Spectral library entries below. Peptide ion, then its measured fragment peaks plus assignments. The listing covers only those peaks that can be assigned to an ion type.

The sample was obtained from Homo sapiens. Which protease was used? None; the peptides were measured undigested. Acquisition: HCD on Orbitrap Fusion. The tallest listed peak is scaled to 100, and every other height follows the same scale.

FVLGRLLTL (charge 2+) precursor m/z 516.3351
86.096|100% imm(L/I)
120.081|51% imm(F)
132.102|20% y1
215.139|5% y2-H2O
219.149|42% a2
233.150|11% y2
247.144|21% b2
327.214|4% int LGR
393.266|3% y7++
450.787|5% b8++
507.330|4% p-H2O++
573.351|3% b5
654.431|4% y6-H2O
672.440|24% y6
785.524|85% y7
799.519|15% b7
884.592|5% y8
900.569|4% b8
How sure: secure

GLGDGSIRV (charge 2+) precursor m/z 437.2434
86.096|65% imm(L/I)
118.086|3% y1
127.050|3% int GS-H2O
143.118|95% a2
145.061|2% int GS
171.113|32% b2
173.056|3% int GD
228.134|5% b3
230.077|2% int GDG
257.161|4% y2-NH3
274.187|3% y2
317.109|2% int GDGS
343.161|5% b4
343.185|2% y7-H2O++
352.190|2% y7++
378.704|6% b8++
387.271|5% y3
408.732|2% y8++
414.245|2% int GSIR
428.238|15% p-H2O++
474.303|4% y4
531.325|37% y5
646.351|13% y6
685.362|6% y7-H2O
703.372|100% y7
How sure: secure

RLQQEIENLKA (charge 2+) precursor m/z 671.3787
102.055|7% imm(E)
201.123|10% y2-NH3
218.150|34% y2
226.082|5% int EN-H2O
242.186|8% int LK
244.093|5% int EN
253.166|5% b2-NH3
270.193|7% b2
328.180|6% b5++
398.251|13% b3
498.315|5% a4
509.283|5% b4-NH3
526.310|16% b4
562.807|9% b9++
618.341|6% b10-NH3++
627.357|25% a5
638.326|17% b5-NH3
655.352|67% b5
662.374|7% p-H2O++
662.867|12% p-NH3++
740.441|15% a6
768.436|37% b6
869.483|30% a7
880.452|10% b7-NH3
897.478|68% b7
983.526|22% a8
994.495|15% b8-NH3
1011.521|100% b8
1096.610|75% a9
1107.579|12% b9-NH3
1124.604|83% b9
How sure: secure

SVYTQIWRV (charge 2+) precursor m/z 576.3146
86.096|22% imm(L/I)
118.086|10% y1
136.076|97% imm(Y)
159.113|80% a2
187.108|31% b2
274.188|15% y2
350.171|11% b3
460.267|37% y3
483.264|29% y7++
517.775|36% b8++
567.310|22% p-H2O++
573.351|29% y4
692.360|11% b6
701.410|38% y5
802.457|55% y6
965.520|100% y7
How sure: secure